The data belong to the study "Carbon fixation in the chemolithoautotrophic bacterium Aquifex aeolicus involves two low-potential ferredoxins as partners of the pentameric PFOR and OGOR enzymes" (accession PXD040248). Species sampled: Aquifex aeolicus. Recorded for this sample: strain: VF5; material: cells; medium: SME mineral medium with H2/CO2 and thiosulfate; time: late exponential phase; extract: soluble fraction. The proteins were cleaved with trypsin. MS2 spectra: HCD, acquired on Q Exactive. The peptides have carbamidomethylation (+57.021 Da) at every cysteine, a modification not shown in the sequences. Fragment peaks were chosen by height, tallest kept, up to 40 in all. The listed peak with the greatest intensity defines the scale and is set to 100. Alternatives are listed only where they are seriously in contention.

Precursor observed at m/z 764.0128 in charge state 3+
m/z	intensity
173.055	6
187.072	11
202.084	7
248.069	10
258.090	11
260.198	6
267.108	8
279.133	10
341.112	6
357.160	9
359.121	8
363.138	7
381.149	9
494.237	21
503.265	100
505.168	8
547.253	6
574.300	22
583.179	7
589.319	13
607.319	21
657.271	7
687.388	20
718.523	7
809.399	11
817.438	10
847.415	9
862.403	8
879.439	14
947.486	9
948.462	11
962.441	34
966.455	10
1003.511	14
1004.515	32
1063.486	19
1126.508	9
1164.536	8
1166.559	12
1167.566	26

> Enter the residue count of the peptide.
Length: 20 residues.

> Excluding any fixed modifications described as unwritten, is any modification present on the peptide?
Yes - deamidation on N13.

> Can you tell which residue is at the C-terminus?
K, lysine.

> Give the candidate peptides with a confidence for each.
EHNIISNASCTTN(+0.98)CLAPCVK (prob. 99%)

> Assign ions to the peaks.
{"503.265": "y4", "574.300": "y5 +A", "687.388": "y6 +L", "847.415": "y7 +C", "962.441": "y8 +N(+0.98)", "1063.486": "y9 +T", "1164.536": "y10 +T", "267.108": "b2 +EH", "381.149": "b3 +N", "494.237": "b4 +I", "607.319": "b5 +I", "879.439": "b8 +SNA", "966.455": "b9 +S", "1126.508": "b10 +C", "363.138": "b3-H2O", "589.319": "b5-H2O", "862.403": "b8-NH3", "948.462": "b9-H2O", "248.069": "internal SC", "258.090": "internal PC", "357.160": "internal PCV"}

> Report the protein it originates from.
Glyceraldehyde-3-phosphate dehydrogenase (gap, O67161), residues 143 to 162.